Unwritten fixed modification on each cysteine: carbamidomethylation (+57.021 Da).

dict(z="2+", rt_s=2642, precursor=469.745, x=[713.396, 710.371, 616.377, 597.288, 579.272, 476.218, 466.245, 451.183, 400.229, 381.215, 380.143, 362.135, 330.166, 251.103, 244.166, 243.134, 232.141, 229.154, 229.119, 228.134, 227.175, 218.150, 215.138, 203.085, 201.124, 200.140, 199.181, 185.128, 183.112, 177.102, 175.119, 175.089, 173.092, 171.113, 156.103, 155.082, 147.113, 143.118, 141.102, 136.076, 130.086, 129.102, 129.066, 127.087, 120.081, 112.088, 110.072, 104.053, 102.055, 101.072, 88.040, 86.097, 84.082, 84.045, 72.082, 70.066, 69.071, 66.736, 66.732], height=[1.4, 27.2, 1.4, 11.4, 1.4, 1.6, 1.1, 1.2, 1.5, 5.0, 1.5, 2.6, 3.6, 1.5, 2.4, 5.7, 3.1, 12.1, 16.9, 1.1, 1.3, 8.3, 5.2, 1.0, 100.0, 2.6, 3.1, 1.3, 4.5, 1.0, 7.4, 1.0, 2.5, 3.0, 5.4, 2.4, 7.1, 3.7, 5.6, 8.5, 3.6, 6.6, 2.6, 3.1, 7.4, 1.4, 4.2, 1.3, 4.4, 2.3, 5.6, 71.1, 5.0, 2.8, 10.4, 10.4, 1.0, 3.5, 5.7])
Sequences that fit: {"DILESYAK": 0.99}
Chemical formula: C42H67N9O15 | Calculated mass: 937.4757 Da | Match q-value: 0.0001 | Protein: Aconitase (Pden_4567, A1BAT6) | Protein's organism: Paracoccus denitrificans | Measured neutral mass: 937.475 Da
Fragment assignments: {"84.05": "immonium E-H2O", "84.08": "immonium K-NH3", "86.10": "immonium L/I", "88.04": "a1", "102.06": "immonium E", "129.10": "y1-H2O", "130.09": "y1-NH3", "136.08": "immonium Y", "147.11": "y1", "199.18": "internal IL-CO", "200.14": "y2-H2O", "201.12": "a2", "215.14": "internal LE-CO", "218.15": "y2", "227.18": "internal IL", "229.12": "b2", "243.13": "internal LE", "251.10": "internal SY", "330.17": "internal LES", "362.14": "internal ESY-H2O", "380.14": "internal ESY", "381.22": "y3", "451.18": "internal ESYA", "579.27": "y5-H2O", "597.29": "y5", "710.37": "y6"}

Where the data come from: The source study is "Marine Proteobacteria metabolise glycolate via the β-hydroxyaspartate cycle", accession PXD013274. In terms of species, the sample is from Paracoccus denitrificans PD1222. Sample details: strain: PD1222; material: cells; time: mid-exponential phase; extract: SDS lysate, tryptic peptides (SP3). The protease here was trypsin. The spectra were recorded on Q Exactive.